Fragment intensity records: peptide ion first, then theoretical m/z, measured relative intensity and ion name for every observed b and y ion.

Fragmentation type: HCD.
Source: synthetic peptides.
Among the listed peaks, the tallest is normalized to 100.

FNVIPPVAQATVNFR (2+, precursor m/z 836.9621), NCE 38
175.12 3 y1
262.12 100 b2
322.19 1 y2
361.19 29 b3
436.23 2 y3
474.27 1 b4
535.30 2 y4
551.80 5 y10^2+
600.33 20 y11^2+
636.35 4 y5
707.38 7 y6
835.44 6 y7
906.48 15 y8
1005.55 5 y9
1102.60 13 y10
1138.63 1 b11
1199.65 64 y11
1312.74 2 y12
1411.81 1 y13

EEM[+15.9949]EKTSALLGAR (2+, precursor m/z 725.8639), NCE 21
303.18 30 y3
416.26 20 y4
529.35 23 y5
535.17 21 b4
596.82 75 y11^2+
600.38 17 y6
661.34 82 y12^2+
663.27 14 b5
687.41 30 y7
764.31 16 b6
788.46 100 y8
916.56 41 y9
922.38 18 b8
1045.60 16 y10

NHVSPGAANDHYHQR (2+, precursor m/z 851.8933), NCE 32
252.11 100 b2
351.18 48 b3
438.21 29 b4
633.29 13 y11^2+
740.36 31 y5
1040.47 10 y8
1265.58 60 y11
1352.61 61 y12
1451.68 16 y13

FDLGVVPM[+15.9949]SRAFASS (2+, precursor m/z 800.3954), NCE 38
106.05 4 y1
193.08 12 y2
263.10 100 b2
376.19 20 b3
433.21 52 b4
485.23 14 y9^2+
532.28 27 b5
631.34 2 b6
638.33 11 y6
669.35 1 y13^2+
725.36 20 y7
872.39 6 y8
875.43 2 b8
962.47 2 b9
969.45 94 y9
1068.51 28 y10
1167.58 4 y11
1224.60 9 y12
1337.69 2 y13

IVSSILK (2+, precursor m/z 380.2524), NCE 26
147.11 8 y1
213.16 17 b2
260.20 25 y2
373.28 3 y3
387.22 3 b4
460.31 4 y4
500.31 2 b5
547.34 100 y5
646.41 55 y6